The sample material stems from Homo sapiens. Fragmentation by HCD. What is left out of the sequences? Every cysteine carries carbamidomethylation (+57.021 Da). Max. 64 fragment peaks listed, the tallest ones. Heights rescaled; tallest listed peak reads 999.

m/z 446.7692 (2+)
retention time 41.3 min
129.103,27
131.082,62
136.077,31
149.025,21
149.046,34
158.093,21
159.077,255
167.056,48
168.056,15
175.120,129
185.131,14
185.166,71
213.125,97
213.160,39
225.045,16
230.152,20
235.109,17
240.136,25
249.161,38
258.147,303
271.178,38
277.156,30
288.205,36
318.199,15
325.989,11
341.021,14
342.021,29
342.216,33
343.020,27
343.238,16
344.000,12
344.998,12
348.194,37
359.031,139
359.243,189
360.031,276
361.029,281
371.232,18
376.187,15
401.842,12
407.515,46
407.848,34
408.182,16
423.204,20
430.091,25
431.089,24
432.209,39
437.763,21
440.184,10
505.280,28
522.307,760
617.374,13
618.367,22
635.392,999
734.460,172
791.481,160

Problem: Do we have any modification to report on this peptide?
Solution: Nope.

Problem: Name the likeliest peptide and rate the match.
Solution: TGVLYALR
Confidence in the match: 99%

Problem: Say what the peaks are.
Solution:
- y1, 175.120
- y2, 288.205
- y3, 359.243
- y4, 522.307
- y5, 635.392
- y5++, 318.199
- y6, 734.460
- y7, 791.481
- b2, 159.077
- b3, 258.147
- b4, 371.232
- y1-NH3, 158.093
- y2-NH3, 271.178
- y3-NH3, 342.216
- y4-NH3, 505.280
- y5-NH3, 618.367
- b3-H2O, 240.136
- a2, 131.082
- a3, 230.152
- a4, 343.238
- prec-H2O++, 437.763
- int AL, 185.131
- int VL-CO, 185.166
- int VL, 213.160
- int YA, 235.109
- int LY-CO, 249.161
- int LY, 277.156
- int LYA, 348.194
- imm. Y, 136.077

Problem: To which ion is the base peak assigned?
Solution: Peak m/z 635.392 -> y5: the last 5 residues (LYALR), charge 1+.

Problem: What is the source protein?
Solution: Protocadherin gamma-A1 (PCDHGA1, Q9Y5H4), residues 511 to 518 (shared; other genes: 4).